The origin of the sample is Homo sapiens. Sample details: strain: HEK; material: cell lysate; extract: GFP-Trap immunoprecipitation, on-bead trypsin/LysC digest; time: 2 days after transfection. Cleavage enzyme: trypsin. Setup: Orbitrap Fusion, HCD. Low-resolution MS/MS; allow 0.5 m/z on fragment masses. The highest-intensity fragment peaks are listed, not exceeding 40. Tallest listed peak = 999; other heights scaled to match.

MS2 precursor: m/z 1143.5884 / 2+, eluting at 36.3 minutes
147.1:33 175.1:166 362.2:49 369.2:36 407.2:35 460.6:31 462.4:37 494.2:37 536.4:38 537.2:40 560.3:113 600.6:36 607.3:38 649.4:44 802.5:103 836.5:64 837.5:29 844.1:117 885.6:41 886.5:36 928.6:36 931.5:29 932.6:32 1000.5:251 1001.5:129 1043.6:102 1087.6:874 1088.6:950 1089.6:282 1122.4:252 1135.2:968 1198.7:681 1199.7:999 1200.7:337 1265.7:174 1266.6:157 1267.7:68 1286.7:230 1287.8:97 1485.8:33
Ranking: {"TLQQEREDLNKELVQASER": "high, 90%"}
Chemical formula: C94H160N30O36
Monoisotopic mass: 2285.1612 Da
Mass error: +0.5 ppm
Bonds covered: 7 of 18
Fragment annotation:
175.1  y1
462.4  y4
802.5  y7
844.1  y14²⁺
885.6  b7
931.5  y8
1000.5  b8
1001.5  b8 iso1
1286.7  y11
1287.8  y11 iso1